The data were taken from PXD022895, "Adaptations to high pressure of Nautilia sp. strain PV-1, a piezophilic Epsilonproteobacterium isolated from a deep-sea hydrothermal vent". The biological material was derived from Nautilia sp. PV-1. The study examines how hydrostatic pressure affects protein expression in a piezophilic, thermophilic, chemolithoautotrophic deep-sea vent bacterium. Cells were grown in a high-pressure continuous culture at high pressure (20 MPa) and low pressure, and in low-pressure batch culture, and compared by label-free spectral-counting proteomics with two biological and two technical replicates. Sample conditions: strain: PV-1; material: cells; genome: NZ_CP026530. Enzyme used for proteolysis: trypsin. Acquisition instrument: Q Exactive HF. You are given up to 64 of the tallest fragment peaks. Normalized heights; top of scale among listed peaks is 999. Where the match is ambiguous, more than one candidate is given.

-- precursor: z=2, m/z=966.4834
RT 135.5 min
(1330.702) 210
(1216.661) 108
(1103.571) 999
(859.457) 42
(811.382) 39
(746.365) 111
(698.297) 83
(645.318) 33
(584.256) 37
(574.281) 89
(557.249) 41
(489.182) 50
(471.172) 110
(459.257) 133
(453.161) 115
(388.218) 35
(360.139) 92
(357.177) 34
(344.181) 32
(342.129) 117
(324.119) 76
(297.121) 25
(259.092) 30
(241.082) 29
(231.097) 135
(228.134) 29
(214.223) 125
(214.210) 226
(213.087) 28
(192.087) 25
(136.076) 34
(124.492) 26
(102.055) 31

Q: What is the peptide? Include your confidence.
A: EETEINLPFITADASGPK [99%]

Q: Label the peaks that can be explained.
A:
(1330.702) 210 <y13>
(1216.661) 108 <y12>
(1103.571) 999 <y11>
(859.457) 42 <y9>
(811.382) 39 <b7-H2O>
(746.365) 111 <y8>
(698.297) 83 <b6-H2O>
(645.318) 33 <y7>
(584.256) 37 <b5-H2O>
(574.281) 89 <y6>
(557.249) 41 <y6-NH3>
(489.182) 50 <b4>
(471.172) 110 <b4-H2O>
(459.257) 133 <y5>
(453.161) 115 <?>
(388.218) 35 <y4>
(360.139) 92 <b3>
(357.177) 34 <internal EIN>
(344.181) 32 <internal TEI>
(342.129) 117 <b3-H2O>
(324.119) 76 <?>
(297.121) 25 <?>
(259.092) 30 <b2>
(241.082) 29 <b2-H2O>
(231.097) 135 <a2>
(228.134) 29 <internal IN>
(214.223) 125 <?>
(214.210) 226 <?>
(213.087) 28 <?>
(192.087) 25 <?>
(136.076) 34 <?>
(124.492) 26 <?>
(102.055) 31 <a1>

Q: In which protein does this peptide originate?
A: Chaperone protein DnaK (dnaK, B9L8Z0, Nautilia profundicola), residues 271 to 288.